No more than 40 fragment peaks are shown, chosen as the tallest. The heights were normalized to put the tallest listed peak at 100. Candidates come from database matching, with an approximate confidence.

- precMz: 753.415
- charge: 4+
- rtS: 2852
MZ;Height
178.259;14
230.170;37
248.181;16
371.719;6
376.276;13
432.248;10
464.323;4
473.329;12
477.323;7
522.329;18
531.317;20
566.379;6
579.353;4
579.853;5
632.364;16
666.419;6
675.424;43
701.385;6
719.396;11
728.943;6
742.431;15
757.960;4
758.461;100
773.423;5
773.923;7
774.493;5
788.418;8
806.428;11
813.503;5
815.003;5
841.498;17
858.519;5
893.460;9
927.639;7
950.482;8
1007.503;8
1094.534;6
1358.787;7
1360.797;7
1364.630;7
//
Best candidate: [+229.1629]-MAVTSSSGGSGGSSIPSAEK[+229.1629]VPTTK[+229.1629]
Posterior probability: 99%
Modified residues: a TMT 6/10/11-plex tag on the N-terminus, a TMT 6/10/11-plex tag on K20 and a TMT 6/10/11-plex tag on K25
Elemental formula: C119[13C]12H223N30[15N]3O44S
Residues the ladder does not order: M1-A2, G11-S13, P16-S17, A18-E19, P22-T23
Labelled peaks: {"y10²⁺": 758.461, "y4": 675.424, "cleaved tag": 230.170, "b3": 531.317, "int. PSAEK[+229.1629]V": 841.498, "b4": 632.364, "int. PSAEK[+229.1629]": 742.431, "y1": 376.276, "b5": 719.396, "b6": 806.428, "b2": 432.248, "b7": 893.460, "b6-H2O": 788.418, "b9": 1007.503, "b8": 950.482, "b14-H2O": 1364.630, "y2": 477.323, "b5-H2O": 701.385, "y6²⁺": 566.379, "b10": 1094.534, "y8²⁺": 666.419, "y12²⁺": 858.519, "y11²⁺": 815.003, "y5": 774.493}

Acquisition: The sample was obtained from Cricetulus griseus. Sample conditions: tmt channels: CHO-K1-IgG cells, CHL-YN-IgG cells, lung tissue (triplicates); fraction: 12. The digesting enzyme was trypsin. Fragmentation by HCD; spectra measured on Orbitrap Fusion Lumos.